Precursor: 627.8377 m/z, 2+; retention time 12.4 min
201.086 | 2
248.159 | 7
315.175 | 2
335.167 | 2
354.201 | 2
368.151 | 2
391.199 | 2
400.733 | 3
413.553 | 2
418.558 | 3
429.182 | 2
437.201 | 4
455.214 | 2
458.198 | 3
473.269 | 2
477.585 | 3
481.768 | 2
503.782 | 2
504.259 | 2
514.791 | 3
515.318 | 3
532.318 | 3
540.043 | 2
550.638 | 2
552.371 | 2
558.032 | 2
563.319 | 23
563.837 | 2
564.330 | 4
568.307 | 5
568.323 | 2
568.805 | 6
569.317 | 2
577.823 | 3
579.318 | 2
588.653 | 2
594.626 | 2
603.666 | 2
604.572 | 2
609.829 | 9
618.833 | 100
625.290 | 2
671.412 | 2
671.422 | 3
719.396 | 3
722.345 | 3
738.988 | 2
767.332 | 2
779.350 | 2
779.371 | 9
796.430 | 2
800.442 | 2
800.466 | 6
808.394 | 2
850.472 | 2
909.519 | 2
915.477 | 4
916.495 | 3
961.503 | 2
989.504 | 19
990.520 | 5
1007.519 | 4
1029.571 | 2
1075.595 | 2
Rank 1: EPIDERGPIKT (0.99)
Mods: none | Theoretical neutral mass: 1253.6616 Da | Mass error: -0.6 ppm | Intensity explained: 67% | Species: Mus musculus | Neutral mass: 1253.661 Da | Order taken from the database: G7-I9
Annotation: 248.159 y2; 400.733 y7(2+); 437.201 b4-H2O; 455.214 b4; 458.198 int DERG; 504.259 b9(2+); 514.791 y9(2+); 515.318 y5; 563.319 y10(2+); 568.307 b10(2+); 568.805 b10(2+) M+1; 618.833 p-H2O(2+); 671.422 y6; 722.345 b6-H2O; 779.371 b7-H2O; 800.466 y7; 915.477 y8; 989.504 b9-H2O; 1007.519 b9

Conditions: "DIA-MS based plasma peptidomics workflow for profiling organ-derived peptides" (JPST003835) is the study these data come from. The sample under study is from Mus musculus. Recorded for this sample: material: cerebellum; extract: endogenous peptide extract. Take into account that no protease digestion was applied to these peptides. Recorded on timsTOF HT.